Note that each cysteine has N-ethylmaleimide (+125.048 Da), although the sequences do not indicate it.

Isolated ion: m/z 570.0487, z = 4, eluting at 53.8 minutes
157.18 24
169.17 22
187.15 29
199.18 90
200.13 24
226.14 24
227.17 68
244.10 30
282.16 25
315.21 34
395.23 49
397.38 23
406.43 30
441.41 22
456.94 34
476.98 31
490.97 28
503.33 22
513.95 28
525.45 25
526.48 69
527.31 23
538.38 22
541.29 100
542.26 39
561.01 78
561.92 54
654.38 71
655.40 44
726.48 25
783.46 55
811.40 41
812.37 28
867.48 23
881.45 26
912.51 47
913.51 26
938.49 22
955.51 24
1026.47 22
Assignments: y3 = 397.38, y5 = 541.29, y6 = 654.38, y7 = 783.46, y8 = 912.51, y8 2+ = 456.94, y9 = 1026.47, b2 = 227.17, b9 = 881.45, b9 2+ = 441.41, b10 2+ = 490.97, b11 2+ = 526.48, a2 = 199.18, y9 2+ or y15 3+ = 513.95, y5 isotope = 542.26, y8 isotope = 913.51
Sequences that fit:
1. (ac)-LASEAKPAAVAAENEEIGSHIK (0.75)
Observed mass: 2276.166 Da

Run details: Organisms in this study: Homo sapiens and Mus musculus. Sample details: extract: in-gel tryptic digest. Proteins were subjected to digestion with trypsin. The peptide ions were fragmented by HCD; the mass spectrometer was Orbitrap Fusion Lumos. The fragment scans are low resolution (about ±0.5 m/z).